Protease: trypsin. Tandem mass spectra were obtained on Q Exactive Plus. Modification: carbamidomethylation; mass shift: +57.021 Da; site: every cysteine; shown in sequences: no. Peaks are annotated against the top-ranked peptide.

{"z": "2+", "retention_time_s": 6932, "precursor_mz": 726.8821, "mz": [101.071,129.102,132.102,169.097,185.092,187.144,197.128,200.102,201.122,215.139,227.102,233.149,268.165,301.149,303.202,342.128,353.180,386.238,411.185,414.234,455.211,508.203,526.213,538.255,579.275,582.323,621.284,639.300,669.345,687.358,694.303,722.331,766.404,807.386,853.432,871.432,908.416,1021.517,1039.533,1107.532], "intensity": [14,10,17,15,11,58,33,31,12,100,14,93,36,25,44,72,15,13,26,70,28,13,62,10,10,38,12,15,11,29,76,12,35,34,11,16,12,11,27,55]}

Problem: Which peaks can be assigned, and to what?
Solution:
132.102 y(1) +L
233.149 y(2) +T
687.358 y(6)
871.432 y(8) +PS
1039.533 y(10) +PA
215.139 b(2) +LT
414.234 b(4) +AQ
582.323 b(6) +PA
766.404 b(8) +PS
1107.532 b(11) +PED
669.345 y(6)-H2O
853.432 y(8)-H2O
1021.517 y(10)-H2O
197.128 b(2)-H2O
268.165 b(3)-H2O
187.144 a(2)
386.238 a(4)
169.097 internal PA
185.092 internal PS
200.102 internal AQ
227.102 internal PE
301.149 internal TAQ
342.128 internal PED
353.180 internal PAPS
411.185 internal PSPE
455.211 internal PEDL
526.213 internal PSPED
579.275 internal PAPSPE
639.300 internal PSPEDL
101.071 Q immonium

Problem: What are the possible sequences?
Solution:
- LTAQPAPSPEDLTL	0.99

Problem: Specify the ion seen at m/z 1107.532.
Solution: Peak m/z 1107.532 -> b(11): the first 11 residues (LTAQPAPSPED), charge 1+.

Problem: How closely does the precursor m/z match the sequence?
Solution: The calculated value is m/z 726.8827, and the resulting error is -0.8 ppm.

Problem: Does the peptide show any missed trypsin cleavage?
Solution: The peptide contains none.